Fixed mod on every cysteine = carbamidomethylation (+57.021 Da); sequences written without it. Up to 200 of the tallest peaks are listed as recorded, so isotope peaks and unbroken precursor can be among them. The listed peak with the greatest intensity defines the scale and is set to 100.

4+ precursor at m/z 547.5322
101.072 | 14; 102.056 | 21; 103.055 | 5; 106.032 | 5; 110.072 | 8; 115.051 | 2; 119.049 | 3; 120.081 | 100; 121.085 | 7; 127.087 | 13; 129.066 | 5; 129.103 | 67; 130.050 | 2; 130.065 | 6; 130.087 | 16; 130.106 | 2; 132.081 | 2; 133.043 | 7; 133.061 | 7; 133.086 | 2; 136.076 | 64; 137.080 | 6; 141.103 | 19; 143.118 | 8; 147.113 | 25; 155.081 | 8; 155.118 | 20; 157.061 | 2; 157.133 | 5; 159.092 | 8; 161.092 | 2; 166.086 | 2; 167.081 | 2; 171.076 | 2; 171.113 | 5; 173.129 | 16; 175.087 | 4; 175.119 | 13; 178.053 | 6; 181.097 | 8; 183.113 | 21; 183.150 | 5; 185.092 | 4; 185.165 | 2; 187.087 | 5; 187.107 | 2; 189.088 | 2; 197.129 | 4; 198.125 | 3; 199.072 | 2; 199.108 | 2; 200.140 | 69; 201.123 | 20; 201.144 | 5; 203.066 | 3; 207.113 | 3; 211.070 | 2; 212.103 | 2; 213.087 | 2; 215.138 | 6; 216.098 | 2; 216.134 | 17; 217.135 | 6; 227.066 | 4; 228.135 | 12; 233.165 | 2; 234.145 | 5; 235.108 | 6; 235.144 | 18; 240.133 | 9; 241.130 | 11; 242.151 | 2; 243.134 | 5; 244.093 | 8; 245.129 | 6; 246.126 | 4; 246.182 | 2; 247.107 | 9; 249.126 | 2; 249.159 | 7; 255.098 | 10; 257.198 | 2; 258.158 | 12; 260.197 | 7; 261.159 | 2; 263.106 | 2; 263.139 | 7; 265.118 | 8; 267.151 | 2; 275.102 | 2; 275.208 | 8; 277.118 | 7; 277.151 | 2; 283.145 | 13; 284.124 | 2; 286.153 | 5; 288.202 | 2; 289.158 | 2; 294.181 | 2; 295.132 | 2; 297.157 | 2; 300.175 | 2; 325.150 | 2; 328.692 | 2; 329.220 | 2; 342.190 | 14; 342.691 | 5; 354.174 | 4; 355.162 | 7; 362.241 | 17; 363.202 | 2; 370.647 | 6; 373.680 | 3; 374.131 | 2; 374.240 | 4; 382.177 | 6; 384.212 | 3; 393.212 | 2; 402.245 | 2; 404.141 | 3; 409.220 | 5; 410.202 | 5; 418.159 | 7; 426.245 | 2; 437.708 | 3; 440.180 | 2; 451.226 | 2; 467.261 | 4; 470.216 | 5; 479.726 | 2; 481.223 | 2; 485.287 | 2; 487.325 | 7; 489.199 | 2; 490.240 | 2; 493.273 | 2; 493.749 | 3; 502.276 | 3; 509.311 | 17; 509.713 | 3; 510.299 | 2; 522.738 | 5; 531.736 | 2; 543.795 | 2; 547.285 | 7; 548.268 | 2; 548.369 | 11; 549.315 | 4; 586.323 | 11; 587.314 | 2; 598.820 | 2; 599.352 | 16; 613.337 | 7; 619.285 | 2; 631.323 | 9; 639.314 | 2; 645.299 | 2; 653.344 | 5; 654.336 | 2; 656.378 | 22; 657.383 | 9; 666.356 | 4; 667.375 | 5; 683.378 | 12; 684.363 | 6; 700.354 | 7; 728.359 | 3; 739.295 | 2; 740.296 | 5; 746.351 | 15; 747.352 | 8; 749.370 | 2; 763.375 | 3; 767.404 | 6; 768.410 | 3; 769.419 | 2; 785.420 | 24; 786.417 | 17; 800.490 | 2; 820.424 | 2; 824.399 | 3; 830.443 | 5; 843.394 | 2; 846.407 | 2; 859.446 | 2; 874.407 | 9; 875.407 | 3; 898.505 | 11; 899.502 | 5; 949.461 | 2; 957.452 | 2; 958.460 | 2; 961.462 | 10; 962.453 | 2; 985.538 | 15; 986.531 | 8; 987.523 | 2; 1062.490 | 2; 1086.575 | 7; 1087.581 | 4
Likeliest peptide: NITRPFEDQTSLEFFSKK - almost certain
Modified residues: none; Elemental formula: C99H151N25O31; Matched intensity: 37%; Protein match: Ribosome production factor 2 homolog (RPF2, Q9H7B2); Position in protein: 67-84; Observed mass: 2186.100 Da; Order not fixed by the main ion series: N1-I2, T3-R4, P5-Q9
What each peak is: [(120.081, "immonium F"), (200.140, "a2"), (129.103, "y1-H2O"), (147.113, "y1"), (785.420, "y6"), (656.378, "y5"), (102.056, "immonium E"), (362.241, "y3"), (786.417, "y6 M+1"), (509.311, "y4"), (130.087, "y1-NH3"), (985.538, "y8"), (101.072, "immonium Q"), (228.135, "b2"), (898.505, "y7"), (657.383, "y5 M+1"), (275.208, "y2"), (121.085, "immonium F M+1"), (1086.575, "y9"), (382.177, "FFS internal"), (767.404, "y6-H2O"), (899.502, "y7 M+1"), (201.144, "a2 M+1"), (1087.581, "y9 M+1"), (384.212, "y6-H2O++"), (502.276, "TRPF internal"), (768.410, "y6-H2O M+1"), (489.199, "PFED internal"), (493.273, "y8++"), (543.795, "y9++"), (328.692, "y5++"), (363.202, "FSK internal"), (485.287, "b4"), (598.820, "y10-H2O++"), (769.419, "y6-H2O M+2"), (257.198, "y2-H2O"), (393.212, "y6++"), (300.175, "y7+++")]

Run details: Organism: Homo sapiens. Protein cleavage by trypsin. For these spectra the fragmentation method was HCD.